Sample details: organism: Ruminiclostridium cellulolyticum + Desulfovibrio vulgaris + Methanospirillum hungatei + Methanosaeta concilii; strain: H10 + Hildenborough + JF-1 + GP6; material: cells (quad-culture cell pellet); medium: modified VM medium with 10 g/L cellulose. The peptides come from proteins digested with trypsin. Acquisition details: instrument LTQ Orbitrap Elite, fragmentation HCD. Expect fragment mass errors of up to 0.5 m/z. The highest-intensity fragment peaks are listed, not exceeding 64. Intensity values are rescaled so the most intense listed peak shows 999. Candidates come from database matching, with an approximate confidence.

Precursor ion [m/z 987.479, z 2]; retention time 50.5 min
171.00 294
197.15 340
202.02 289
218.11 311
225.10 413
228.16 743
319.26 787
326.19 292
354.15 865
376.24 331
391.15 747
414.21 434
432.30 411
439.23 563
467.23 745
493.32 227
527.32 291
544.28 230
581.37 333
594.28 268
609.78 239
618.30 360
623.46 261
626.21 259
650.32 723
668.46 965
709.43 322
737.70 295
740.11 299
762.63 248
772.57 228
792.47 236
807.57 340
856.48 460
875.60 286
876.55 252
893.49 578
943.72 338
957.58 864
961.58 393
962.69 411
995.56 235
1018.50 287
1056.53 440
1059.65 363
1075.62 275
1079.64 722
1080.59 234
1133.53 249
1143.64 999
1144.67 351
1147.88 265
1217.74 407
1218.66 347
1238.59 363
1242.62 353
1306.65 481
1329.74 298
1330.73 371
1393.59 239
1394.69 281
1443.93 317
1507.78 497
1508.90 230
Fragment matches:
y2 +AK 218.11
y3 +T 319.26
y4 +L 432.30
y6 +NY 709.43
y7 +M(ox) 856.48
y8 +T 957.58
y9 +V 1056.53
y10 +S 1143.64
y11 +Y 1306.65
y12 +S 1393.59
y13 +N 1507.78
y15^2 +EI 875.60
b2 +(pyro)-QL 225.10
b3 +E 354.15
b4 +I 467.23
b5 +N 581.37
b6 +S 668.46
b6-H2O 650.32
a2 197.15
a3 326.19
y10 isotope 1144.67
y13 isotope 1508.90
Best candidate: (pyro)-QLEINSYSVTM(ox)NYLTAK (prob. 99%)
PTMs: cyclisation to pyroglutamate on the N-terminus and oxidation on M11 | Calculated monoisotopic mass: 1972.9452 Da | Intensity explained: 44% | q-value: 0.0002 | Protein's organism: Ruminiclostridium cellulolyticum | Order not shown by the fragments: Q1-L2, N12-Y13, A16-K17